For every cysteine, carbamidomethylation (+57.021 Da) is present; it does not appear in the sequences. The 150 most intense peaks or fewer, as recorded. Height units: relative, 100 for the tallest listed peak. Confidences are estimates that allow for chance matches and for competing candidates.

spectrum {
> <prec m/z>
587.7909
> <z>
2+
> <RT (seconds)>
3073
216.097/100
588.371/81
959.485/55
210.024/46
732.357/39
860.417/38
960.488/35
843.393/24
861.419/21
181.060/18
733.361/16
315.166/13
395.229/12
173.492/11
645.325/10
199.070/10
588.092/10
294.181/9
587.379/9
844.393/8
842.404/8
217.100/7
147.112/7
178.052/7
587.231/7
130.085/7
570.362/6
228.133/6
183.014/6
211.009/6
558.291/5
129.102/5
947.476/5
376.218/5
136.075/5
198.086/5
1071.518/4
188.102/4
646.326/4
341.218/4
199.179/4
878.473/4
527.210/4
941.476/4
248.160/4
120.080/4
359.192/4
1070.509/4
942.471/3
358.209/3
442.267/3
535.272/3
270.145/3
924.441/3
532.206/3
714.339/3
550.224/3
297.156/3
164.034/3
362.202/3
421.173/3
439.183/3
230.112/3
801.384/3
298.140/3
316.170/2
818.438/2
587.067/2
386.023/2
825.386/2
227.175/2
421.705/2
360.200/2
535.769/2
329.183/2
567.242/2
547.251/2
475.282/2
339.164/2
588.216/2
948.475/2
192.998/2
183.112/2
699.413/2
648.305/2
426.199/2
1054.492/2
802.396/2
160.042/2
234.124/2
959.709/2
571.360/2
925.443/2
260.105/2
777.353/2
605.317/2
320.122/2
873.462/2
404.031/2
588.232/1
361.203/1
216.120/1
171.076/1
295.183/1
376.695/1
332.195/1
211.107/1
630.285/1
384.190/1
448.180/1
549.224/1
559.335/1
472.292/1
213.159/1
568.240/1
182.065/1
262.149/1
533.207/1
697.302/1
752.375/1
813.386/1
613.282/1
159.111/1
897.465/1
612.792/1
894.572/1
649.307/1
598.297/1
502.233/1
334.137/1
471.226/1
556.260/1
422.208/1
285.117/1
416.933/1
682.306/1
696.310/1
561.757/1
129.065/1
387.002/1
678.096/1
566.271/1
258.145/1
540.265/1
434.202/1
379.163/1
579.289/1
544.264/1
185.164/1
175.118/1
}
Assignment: SQVQSSYTFK
Estimated confidence: 99%
Error: +0.5 ppm
Share of listed intensity explained: 56%
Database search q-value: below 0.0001
Observed mass: 1173.567 Da
Residues whose order the peaks leave open: S1-Q2
Annotated peaks:
m/z 120.080: imm. F
m/z 129.102: y1-H2O+
m/z 130.085: y1-NH3+
m/z 136.075: imm. Y
m/z 147.112: y1+
m/z 188.102: a2+
m/z 198.086: b2-H2O+
m/z 199.070: b2-NH3+
m/z 216.097: b2+
m/z 217.100: b2+ M+1
m/z 228.133: internal QV
m/z 294.181: y2+
m/z 295.183: y2+ M+1
m/z 297.156: b3-H2O+
m/z 298.140: b3-NH3+
m/z 315.166: b3+
m/z 316.170: b3+ M+1
m/z 395.229: y3+
m/z 421.705: y7-H2O++
m/z 422.208: y7-H2O++ M+1
m/z 426.199: b4-NH3+
m/z 439.183: internal SSYT
m/z 535.272: y9-H2O++
m/z 535.769: y9-H2O++ M+1
m/z 558.291: y4+
m/z 645.325: y5+
m/z 646.326: y5+ M+1
m/z 714.339: y6-H2O+
m/z 732.357: y6+
m/z 733.361: y6+ M+1
m/z 842.404: y7-H2O+
m/z 843.393: y7-NH3+
m/z 844.393: y7-NH3+ M+1
m/z 860.417: y7+
m/z 861.419: y7+ M+1
m/z 941.476: y8-H2O+
m/z 959.485: y8+
m/z 960.488: y8+ M+1
m/z 1070.509: y9-NH3+
m/z 1071.518: y9-NH3+ M+1

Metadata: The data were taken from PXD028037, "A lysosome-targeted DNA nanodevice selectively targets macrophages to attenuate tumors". The sample was obtained from Mus musculus. Digestion was done with trypsin. These are HCD spectra acquired on Orbitrap Fusion Lumos.